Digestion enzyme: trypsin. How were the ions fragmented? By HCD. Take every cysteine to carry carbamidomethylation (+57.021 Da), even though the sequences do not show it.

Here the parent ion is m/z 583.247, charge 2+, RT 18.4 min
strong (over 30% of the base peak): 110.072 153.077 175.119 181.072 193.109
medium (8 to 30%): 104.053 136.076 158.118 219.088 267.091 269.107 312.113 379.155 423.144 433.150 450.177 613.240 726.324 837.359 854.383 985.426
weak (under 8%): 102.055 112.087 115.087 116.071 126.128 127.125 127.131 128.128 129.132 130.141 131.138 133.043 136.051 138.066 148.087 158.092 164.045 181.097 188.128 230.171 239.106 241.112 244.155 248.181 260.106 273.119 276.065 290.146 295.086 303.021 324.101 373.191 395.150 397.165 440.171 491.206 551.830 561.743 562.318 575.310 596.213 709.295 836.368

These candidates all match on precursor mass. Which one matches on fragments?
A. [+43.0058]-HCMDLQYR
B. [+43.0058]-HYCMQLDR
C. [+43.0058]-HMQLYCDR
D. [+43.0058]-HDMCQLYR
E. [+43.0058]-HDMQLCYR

(C)
Matches among the b and y ions: 3 for A, 4 for B, 10 for C, 3 for D and 3 for E.

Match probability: 0.99
Identified fragments: 104.053: immonium M, 110.072: immonium H, 112.087: immonium R-NH3, 133.043: immonium C(cam), 136.076: immonium Y, 153.077: a1, 158.092: y1-NH3, 175.119: y1, 181.072: b1, 260.106: internal MQ, 273.119: y2-NH3, 276.065: internal CD, 290.146: y2, 312.113: b2, 324.101: internal YC, 373.191: internal MQL, 423.144: b3-NH3, 433.150: y3-NH3, 440.171: b3, 450.177: y3, 596.213: y4-NH3, 613.240: y4, 709.295: y5-NH3, 726.324: y5, 836.368: y6-H2O, 837.359: y6-NH3, 854.383: y6, 985.426: y7